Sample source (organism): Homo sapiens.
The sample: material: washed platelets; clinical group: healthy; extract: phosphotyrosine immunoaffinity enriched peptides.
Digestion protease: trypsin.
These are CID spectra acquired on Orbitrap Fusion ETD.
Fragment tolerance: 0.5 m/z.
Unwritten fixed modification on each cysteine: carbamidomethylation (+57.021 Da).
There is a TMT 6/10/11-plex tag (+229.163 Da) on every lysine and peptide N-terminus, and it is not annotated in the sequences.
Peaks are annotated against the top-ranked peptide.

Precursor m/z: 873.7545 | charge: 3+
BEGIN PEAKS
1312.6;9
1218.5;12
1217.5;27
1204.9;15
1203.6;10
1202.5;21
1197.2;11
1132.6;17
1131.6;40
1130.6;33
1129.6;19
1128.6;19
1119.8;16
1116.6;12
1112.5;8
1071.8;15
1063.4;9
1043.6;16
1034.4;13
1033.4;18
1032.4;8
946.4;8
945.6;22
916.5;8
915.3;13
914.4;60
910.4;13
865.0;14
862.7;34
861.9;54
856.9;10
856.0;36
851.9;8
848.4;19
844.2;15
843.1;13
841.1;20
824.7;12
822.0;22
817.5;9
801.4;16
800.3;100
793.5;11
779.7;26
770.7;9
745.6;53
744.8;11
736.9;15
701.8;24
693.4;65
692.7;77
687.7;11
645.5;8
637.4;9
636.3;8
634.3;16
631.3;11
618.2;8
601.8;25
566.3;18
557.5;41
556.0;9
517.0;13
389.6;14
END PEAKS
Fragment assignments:
y6 800.3
y7 914.4
y8 1043.6
y9 1130.6
y10 1217.5
y13^2 744.8
b5 817.5
b7 945.6
b8 1032.4
b9 1131.6
b10 1202.5
b11^2 645.5
b12^2 701.8
b13^2 745.6
b16^2 910.4
y9-H2O 1112.5
b12-H2O^2 692.7
y6 M+1 801.4
y7 M+1 915.3
b7 M+1 946.4
b9 M+1 1132.6
b10 M+1 1203.6
y10 M+1 1218.5
Call: SEEELGASVASLSSENPY[+79.9663]ATIR [very high]
Calculated monoisotopic mass: 2618.2316 Da
Mass error: +3.9 ppm
Cleavages seen: 11 of 21
Protein's organism: Homo sapiens
Precursor neutral mass: 2618.242 Da
Peptide ends: one end was not made by the enzyme
Stretches of unproven order: S1-L5, G6-A7, P17-R22